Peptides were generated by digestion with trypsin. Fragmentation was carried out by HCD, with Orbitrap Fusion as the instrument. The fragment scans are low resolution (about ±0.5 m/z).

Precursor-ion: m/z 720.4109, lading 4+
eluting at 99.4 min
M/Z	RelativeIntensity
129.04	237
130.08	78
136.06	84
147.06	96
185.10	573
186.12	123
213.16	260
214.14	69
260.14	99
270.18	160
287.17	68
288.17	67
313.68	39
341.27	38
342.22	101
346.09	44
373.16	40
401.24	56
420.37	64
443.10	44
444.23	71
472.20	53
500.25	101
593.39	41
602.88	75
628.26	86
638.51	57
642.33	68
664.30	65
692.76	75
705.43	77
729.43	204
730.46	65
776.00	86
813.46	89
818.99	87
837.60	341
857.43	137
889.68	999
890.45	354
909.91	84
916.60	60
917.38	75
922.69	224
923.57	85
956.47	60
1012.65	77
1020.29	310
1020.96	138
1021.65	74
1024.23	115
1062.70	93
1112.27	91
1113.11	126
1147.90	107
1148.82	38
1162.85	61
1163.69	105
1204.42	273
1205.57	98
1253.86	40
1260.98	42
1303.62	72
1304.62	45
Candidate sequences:
1. IVGVGQTGKPMVDVIGWRLDDVVALIK [99%]
Molecular formula: C131H220N34O36S; Calculated mass: 2877.6150 Da; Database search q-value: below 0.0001
Assignments:
ion	m/z
y1	147.06
y2	260.14
y3	373.16
y4	444.23
y13+++	500.25
y18++	1020.29
y20++	1113.11
y21+++	776.00
y23+++	837.60
y25+++	889.68
y26+++	922.69
b2	213.16
b3	270.18
b24++	1253.86
y1-H2O	129.04
a2	185.10
a4	341.27